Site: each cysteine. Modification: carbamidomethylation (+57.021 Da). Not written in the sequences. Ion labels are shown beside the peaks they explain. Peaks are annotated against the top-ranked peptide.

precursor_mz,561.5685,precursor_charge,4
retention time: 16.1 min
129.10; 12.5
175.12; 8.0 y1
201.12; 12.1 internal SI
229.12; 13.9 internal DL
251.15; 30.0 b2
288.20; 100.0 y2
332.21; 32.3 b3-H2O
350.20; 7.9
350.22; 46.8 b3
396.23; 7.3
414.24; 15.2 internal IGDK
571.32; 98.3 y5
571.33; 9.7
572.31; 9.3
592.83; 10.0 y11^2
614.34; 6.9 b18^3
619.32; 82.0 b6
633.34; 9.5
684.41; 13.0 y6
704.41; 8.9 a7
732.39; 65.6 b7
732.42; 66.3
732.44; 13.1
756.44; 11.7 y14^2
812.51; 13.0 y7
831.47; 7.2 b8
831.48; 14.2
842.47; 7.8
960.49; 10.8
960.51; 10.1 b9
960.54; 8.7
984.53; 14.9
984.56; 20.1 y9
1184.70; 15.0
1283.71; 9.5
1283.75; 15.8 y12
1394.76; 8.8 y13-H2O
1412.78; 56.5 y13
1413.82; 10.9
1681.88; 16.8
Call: HLVPGDLVEVSIGDKIPADIR
Confidence: 99%
Also possible: -
Modified residues: none
Formula: C100H167N27O31
Monoisotopic mass: 2242.2321 Da
Matched intensity: 74%
Bonds covered: 14 of 20
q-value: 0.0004
Precursor neutral mass: 2242.245 Da
Order taken from the database: H1-L2, P4-D6, S11-I12, G13-D14, P17-A18

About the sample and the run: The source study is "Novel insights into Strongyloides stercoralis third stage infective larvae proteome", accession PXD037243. Organism: Strongyloides stercoralis. Sample details: material: infective third-stage larvae (iL3); time: 3 days agar plate culture; extract: RapiGest SF in TEAB lysate, tryptic digest. Protease for the digest: trypsin. MS instrument: TripleTOF 5600.